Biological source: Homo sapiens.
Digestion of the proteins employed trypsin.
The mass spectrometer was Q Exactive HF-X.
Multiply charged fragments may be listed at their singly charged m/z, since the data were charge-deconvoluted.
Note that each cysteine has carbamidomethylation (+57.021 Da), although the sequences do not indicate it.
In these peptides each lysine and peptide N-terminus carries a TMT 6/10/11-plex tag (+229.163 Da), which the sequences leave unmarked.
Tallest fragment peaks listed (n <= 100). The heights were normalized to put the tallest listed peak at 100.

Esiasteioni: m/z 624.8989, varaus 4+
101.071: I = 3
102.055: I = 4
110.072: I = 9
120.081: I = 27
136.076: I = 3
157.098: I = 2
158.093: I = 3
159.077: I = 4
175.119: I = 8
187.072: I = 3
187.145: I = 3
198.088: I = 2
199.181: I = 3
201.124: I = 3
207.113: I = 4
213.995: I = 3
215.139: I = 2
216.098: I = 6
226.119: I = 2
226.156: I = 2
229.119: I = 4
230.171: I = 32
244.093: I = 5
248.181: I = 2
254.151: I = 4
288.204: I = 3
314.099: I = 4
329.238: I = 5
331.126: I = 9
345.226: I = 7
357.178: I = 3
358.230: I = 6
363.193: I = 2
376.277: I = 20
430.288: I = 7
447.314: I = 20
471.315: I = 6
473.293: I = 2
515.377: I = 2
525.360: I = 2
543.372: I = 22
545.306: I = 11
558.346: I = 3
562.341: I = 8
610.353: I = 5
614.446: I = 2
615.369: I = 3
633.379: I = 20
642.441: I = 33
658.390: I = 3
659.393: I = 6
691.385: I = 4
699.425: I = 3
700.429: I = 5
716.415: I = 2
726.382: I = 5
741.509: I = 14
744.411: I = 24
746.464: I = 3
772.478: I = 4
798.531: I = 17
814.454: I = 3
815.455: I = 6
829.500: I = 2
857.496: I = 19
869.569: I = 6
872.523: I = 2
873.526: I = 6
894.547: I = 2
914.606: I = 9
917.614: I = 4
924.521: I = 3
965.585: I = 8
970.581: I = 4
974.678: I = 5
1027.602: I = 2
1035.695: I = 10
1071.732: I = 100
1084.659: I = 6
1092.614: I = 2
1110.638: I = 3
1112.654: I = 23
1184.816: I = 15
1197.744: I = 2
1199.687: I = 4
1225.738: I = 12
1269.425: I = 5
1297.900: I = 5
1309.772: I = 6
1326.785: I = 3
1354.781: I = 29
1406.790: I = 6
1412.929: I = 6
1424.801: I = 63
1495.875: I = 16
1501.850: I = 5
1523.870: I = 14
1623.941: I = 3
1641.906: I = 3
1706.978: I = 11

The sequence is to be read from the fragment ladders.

Precursor (4+) at m/z 624.8989: neutral mass 2495.566 Da.

For the y series, read from the C-terminus and start from water plus a proton (19.018):
y1 376.277: +357.259 = K(+229.16)
y? 974.678: +598.401 = a gap of unknown composition
y? 1071.732: +97.054 = P
y? 1184.816: +113.084 = L/I
y? 1297.900: +113.084 = L/I
y? 1412.929: +115.029 = D
From the last y ion to the intact peptide (MH+): 1083.64 = a gap of unknown composition

Start at 1.007 (a proton) and follow the b series from the N-terminus:
b1 329.238: +328.231 = V with the terminal +229.16
b2 430.288: +101.050 = T
b3 543.372: +113.084 = L/I
b4 642.441: +99.069 = V
b5 741.509: +99.068 = V
b6 798.531: +57.022 = G
b7 869.569: +71.038 = A
b9 1084.659: +215.090 = a gap that could be N + T, or Q + S
b10 1199.687: +115.028 = D

Sequence with mass gaps: VTLVVGA<215.090>DLLP<598.401>K. Read L as L or I.

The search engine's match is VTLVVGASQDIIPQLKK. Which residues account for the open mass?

SQ weighs 215.091, for the gap of 215.090.
QLK[+229.1629] weighs 598.401, for the gap of 598.401.
Peptide mass: 2495.566 Da (calculated).

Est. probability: 99%
Fragment matches: 1071.732 y5; 642.441 b4; 230.171 whole tag; 543.372 b3; 376.277 y1; 798.531 b6; 1184.816 y6; 741.509 b5; 331.126 internal-SQD; 430.288 b2; 1412.929 y8; 869.569 b7; 216.098 internal-GAS; 1084.659 b9; 1297.900 y7; 974.678 y4; 329.238 b1; 1199.687 b10; 101.071 immonium Q; 357.178 internal-QDI; 198.088 internal-GAS-H2O; 515.377 a3; 525.360 b3-H2O; 614.446 a4